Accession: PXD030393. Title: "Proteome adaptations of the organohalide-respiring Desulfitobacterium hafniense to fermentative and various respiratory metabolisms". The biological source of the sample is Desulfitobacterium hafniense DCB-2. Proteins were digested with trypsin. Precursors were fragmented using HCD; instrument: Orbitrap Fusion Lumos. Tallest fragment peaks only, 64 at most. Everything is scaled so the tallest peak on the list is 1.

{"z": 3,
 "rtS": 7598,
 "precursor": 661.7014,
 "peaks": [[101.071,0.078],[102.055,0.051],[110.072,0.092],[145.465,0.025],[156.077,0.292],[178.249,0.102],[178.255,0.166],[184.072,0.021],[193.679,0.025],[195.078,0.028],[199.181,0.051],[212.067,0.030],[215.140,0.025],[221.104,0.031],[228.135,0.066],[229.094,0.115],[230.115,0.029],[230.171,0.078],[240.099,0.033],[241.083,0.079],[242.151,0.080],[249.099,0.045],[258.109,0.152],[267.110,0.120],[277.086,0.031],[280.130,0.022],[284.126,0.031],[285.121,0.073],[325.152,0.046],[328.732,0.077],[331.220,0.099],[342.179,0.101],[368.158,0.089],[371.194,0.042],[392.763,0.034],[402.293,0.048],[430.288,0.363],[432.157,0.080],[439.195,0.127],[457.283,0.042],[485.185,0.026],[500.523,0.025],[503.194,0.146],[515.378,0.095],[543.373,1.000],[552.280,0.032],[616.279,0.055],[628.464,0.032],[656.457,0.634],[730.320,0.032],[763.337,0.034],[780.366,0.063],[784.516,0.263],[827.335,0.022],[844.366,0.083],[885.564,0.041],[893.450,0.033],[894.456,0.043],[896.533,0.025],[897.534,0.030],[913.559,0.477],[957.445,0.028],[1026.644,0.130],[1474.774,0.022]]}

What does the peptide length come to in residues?
It contains 15 residues.

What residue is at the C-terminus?
Residue: histidine (H).

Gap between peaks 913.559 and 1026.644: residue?
Peak-to-peak difference 113.085; matches leucine or isoleucine (L/I), residue mass 113.084.

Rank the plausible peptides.
(tmt)-TVLIQELINNIAM(ox)EH
Estimated probability: 0.99

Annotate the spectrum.
* 101.071 = Imm-Q
* 102.055 = Imm-E
* 110.072 = Imm-H
* 156.077 = y(1)
* 228.135 = internal IN
* 229.094 = internal NN
* 230.115 = internal QE-CO
* 230.171 = whole tag
* 240.099 = internal QE-H2O
* 242.151 = internal IQ
* 258.109 = internal QE
* 267.110 = y(2)-H2O
* 277.086 = internal M(ox)E
* 285.121 = y(2)
* 331.220 = b(1)
* 342.179 = internal INN
* 368.158 = y(3)-CH4SO
* 371.194 = internal IQE
* 402.293 = a(2)
* 430.288 = b(2)
* 432.157 = y(3)
* 439.195 = y(4)-CH4SO
* 485.185 = y(4)-H2O
* 503.194 = y(4)
* 515.378 = a(3)
* 543.373 = b(3)
* 552.280 = y(5)-CH4SO
* 616.279 = y(5)
* 628.464 = a(4)
* 656.457 = b(4)
* 730.320 = y(6)
* 780.366 = y(7)-CH4SO
* 784.516 = b(5)
* 827.335 = y(7)-NH3
* 844.366 = y(7)
* 885.564 = a(6)
* 893.450 = y(8)-CH4SO
* 896.533 = b(6)-NH3
* 913.559 = b(6)
* 957.445 = y(8)
* 1026.644 = b(7)

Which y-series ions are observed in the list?
y1, y2, y3, y4, y5, y6, y7 and y8.

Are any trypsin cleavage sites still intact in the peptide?
No missed cleavages.